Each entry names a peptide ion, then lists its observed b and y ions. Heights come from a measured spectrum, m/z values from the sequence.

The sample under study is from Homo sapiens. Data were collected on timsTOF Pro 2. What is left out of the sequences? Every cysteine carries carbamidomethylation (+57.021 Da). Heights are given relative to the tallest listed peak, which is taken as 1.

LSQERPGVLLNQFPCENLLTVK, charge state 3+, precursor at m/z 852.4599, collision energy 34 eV
347.229,0.37 y(3)
356.193,0.16 b(6)++
458.225,0.15 b(4)
460.313,0.09 y(4)
488.760,0.27 y(8)++
490.780,0.30 b(9)++
537.287,0.69 y(9)++
547.322,0.54 b(10)++
573.397,0.19 y(5)
604.343,0.19 b(11)++
610.821,0.39 y(10)++
614.326,0.23 b(5)
668.373,0.90 b(12)++
674.850,0.46 y(11)++
687.440,0.24 y(6)
731.872,0.20 y(12)++
741.907,1.00 b(13)++
768.400,0.07 b(7)
788.414,0.10 y(13)++
790.433,0.24 b(14)++
816.483,0.16 y(7)
844.956,0.21 y(14)++
867.468,0.27 b(8)
870.448,0.24 b(15)++
934.970,0.05 b(16)++
971.527,0.12 y(17)++
976.513,0.28 y(8)
980.552,0.29 b(9)
991.991,0.23 b(17)++
1048.533,0.22 b(18)++
1049.578,0.14 y(18)++
1073.566,0.65 y(9)
1093.636,0.13 b(10)
1105.075,0.35 b(19)++
1114.099,0.12 y(19)++
1155.599,0.04 b(20)++
1205.133,0.32 b(21)++
1207.679,0.22 b(11)
1220.634,0.13 y(10)
1221.644,0.23 y(21)++
1335.738,0.17 b(12)
1348.693,0.11 y(11)
1462.736,0.13 y(12)
1482.806,0.12 b(13)

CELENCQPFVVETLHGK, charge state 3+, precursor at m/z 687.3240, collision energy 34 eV
290.081,0.98 b(2)
403.165,0.60 b(3)
532.207,0.56 b(4)
555.325,0.47 y(5)
563.816,1.00 y(10)++
646.250,0.84 b(5)
684.367,0.98 y(6)
783.436,0.73 y(7)
882.504,0.70 y(8)
885.946,0.75 y(15)++
934.339,0.55 b(7)
950.467,0.71 y(16)++
1029.573,0.46 y(9)
1126.625,0.20 y(10)

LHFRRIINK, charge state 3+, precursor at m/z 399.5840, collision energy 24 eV
251.150,0.43 b(2)
261.156,0.36 y(2)
355.714,0.23 b(5)++
374.240,0.19 y(3)
400.267,0.29 y(6)++
412.256,0.26 b(6)++
468.798,0.56 b(7)++
473.801,0.30 y(7)++
525.820,0.48 b(8)++
542.330,1.00 y(8)++
643.425,0.26 y(5)
823.505,0.30 b(6)

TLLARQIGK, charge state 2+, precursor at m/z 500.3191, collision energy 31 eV
215.139,0.20 b(2)
317.218,0.37 y(3)
399.260,0.41 b(4)
555.361,0.68 b(5)
601.378,0.32 y(5)
672.415,1.00 y(6)
683.420,0.27 b(6)
785.499,0.96 y(7)
796.504,0.62 b(7)
853.525,0.25 b(8)
898.583,0.35 y(8)

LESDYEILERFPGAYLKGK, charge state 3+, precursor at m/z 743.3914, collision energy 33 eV
243.134,0.72 b(2)
332.229,0.43 y(3)
417.248,0.33 y(8)++
445.193,0.51 b(4)
445.313,0.58 y(4)
490.782,0.59 y(9)++
608.256,0.33 b(5)
633.354,0.18 y(11)++
679.414,0.29 y(6)
689.896,0.29 y(12)++
698.343,0.48 b(11)++
746.438,0.51 y(13)++
746.870,0.17 b(12)++
810.959,0.85 y(14)++
833.488,0.48 y(8)
850.383,0.58 b(7)
892.491,0.47 y(15)++
948.973,0.59 b(16)++
950.004,0.10 y(16)++
963.467,0.35 b(8)
980.556,0.30 y(9)
993.520,1.00 y(17)++
1058.042,0.72 y(18)++

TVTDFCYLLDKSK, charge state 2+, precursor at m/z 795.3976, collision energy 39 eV
362.240,1.00 y(3)
477.267,0.65 y(4)
590.351,0.42 y(5)
703.435,0.46 y(6)
724.297,0.43 b(6)
866.498,0.57 y(7)
1026.529,0.34 y(8)
1173.597,0.37 y(9)
1288.624,0.31 y(10)
1389.672,0.51 y(11)
1443.682,0.29 b(12)

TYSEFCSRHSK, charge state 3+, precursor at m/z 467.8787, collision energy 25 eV
265.118,0.64 b(2)
371.204,0.43 y(3)
461.222,0.78 y(7)++
525.743,0.76 y(8)++
569.259,0.52 y(9)++
650.791,1.00 y(10)++
774.368,0.61 y(6)
921.436,0.29 y(7)
1050.479,0.51 y(8)

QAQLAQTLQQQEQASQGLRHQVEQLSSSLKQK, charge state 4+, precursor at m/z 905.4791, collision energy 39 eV
275.171,0.58 y(2)
328.162,0.98 b(3)
441.246,0.90 b(4)
512.283,0.23 b(5)
603.382,0.61 y(5)
777.446,0.49 y(7)
854.473,0.33 b(8)
890.531,0.46 y(8)
982.532,0.53 b(9)
1054.546,1.00 b(19)++
1110.590,0.61 b(10)
1191.130,0.82 y(21)++
1246.700,0.48 y(11)